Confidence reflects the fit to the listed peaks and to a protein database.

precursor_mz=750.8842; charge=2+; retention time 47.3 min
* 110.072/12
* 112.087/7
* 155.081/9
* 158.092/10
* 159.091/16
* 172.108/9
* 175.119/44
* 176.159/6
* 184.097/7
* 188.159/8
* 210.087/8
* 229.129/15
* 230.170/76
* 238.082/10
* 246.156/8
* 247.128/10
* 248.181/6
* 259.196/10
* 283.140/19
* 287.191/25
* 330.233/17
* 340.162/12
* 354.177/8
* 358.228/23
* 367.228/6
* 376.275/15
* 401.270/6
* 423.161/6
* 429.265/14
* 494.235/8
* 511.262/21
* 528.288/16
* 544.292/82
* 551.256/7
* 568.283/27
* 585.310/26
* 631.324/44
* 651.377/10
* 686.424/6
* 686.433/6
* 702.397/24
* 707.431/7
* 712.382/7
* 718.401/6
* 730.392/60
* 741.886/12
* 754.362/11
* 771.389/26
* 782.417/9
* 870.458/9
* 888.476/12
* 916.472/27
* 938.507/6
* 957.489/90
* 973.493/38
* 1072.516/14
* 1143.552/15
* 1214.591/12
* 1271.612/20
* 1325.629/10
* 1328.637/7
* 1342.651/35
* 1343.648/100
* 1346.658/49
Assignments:
175.119 y1
246.156 y2
528.288 y5
585.310 y6
771.389 y7
870.458 y8
957.489 y9
1072.516 y10
1143.552 y11
1214.591 y12
287.191 b1
358.228 b2
429.265 b3
544.292 b4
631.324 b5
730.392 b6
916.472 b7
973.493 b8
158.092 y1-NH3
229.129 y2-NH3
511.262 y5-NH3
568.283 y6-NH3
754.362 y7-NH3
712.382 b6-H2O
259.196 a1
330.233 a2
401.270 a3
702.397 a6
888.476 a7
741.886 prec-H2O++
155.081 GP internal
283.140 PGQ internal
340.162 GPGQ internal
354.177 PGQA internal
112.087 immonium R-NH3
159.091 immonium W
230.170 tag ion
Plausible peptides: {"[+229.1629]-GAADSVWGPGQAR": "99%"}
Calculated mass: 1499.7684 Da; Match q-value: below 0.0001; Measured neutral mass: 1499.754 Da; Residues the ladder does not order: P9-Q11

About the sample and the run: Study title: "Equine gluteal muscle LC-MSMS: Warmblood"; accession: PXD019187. The sample comes from Equus caballus. Experimental condition: strain: Warmblood; material: gluteus medius muscle; mixed groups: myofibrillar myopathy and control horses in one TMT10 set; extract: RIPA buffer protein extract, tryptic peptides. Digestion enzyme: trypsin. MS used: Q Exactive HF.